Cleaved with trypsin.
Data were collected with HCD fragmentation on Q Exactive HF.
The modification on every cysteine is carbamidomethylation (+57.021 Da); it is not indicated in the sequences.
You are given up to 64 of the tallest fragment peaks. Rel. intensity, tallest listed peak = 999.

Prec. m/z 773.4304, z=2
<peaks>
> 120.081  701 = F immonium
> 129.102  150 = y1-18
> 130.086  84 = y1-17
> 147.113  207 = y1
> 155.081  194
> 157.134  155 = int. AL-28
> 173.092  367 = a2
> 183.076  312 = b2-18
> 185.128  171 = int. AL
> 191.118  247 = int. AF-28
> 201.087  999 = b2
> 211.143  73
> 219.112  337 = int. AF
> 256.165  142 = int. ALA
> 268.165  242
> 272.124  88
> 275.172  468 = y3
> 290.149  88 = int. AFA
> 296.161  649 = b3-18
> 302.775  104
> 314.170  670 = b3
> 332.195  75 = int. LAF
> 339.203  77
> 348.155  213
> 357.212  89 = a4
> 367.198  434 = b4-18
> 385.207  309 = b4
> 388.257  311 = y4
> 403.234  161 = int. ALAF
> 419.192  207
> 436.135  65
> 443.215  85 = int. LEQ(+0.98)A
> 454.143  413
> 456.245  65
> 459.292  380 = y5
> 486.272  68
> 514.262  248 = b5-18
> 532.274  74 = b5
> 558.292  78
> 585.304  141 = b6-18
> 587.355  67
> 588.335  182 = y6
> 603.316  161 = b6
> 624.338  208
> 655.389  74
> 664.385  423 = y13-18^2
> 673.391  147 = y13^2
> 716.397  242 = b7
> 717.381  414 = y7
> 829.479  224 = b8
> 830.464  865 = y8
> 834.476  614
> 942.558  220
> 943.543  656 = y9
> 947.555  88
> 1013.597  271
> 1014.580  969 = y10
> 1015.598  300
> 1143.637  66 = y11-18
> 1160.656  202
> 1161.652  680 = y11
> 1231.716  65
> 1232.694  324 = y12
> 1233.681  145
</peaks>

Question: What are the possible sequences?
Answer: EALAFAILEQ(+0.98)ALGAK (0.99)

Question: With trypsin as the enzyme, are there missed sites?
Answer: It has none.

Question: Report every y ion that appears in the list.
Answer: y1, y3, y4, y5, y6, y7, y8, y9, y10, y11, y12 and y13.

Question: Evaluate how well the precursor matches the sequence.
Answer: m/z (calc) = 773.4298; error = +0.8 ppm.

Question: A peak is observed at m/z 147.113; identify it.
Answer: The ion y1 gives the peak at m/z 147.113; it corresponds to the last residue (K), charge 1+.